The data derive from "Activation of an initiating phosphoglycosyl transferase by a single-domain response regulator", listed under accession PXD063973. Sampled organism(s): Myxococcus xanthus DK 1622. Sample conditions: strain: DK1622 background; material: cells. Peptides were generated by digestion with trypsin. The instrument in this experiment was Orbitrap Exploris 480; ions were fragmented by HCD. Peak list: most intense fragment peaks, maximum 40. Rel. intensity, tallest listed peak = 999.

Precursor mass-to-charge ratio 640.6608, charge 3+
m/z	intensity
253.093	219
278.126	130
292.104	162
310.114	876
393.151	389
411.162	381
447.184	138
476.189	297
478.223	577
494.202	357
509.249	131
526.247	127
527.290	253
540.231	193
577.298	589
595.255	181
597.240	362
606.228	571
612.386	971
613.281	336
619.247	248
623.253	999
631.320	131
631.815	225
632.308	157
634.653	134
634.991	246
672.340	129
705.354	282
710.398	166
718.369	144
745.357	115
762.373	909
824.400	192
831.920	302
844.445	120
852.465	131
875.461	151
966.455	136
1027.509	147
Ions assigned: 478.22 y(4) | 577.30 y(5) +V | 705.35 y(6) +Q | 762.37 y(7) +G | 875.46 y(8) +L | 831.92 y(16)++ | 672.34 b(13)++ | 745.36 y(7)-NH3 | 526.25 b(5)-NH3 | 1027.51 b(10)-H2O | 634.65 precursor-H2O+++ | 634.99 precursor-NH3+++
Assignment: EKDLGKAESSLGQVSSER
P(correct): 0.90
Elemental formula: C78H134N24O32
Bond coverage: 6 of 17
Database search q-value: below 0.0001
Protein match: Flagellar hook-length control protein-like C-terminal domain-containing protein (MXAN_2444, Q1D9K9)
Position in protein: 135-152
Neutral mass: 1918.961 Da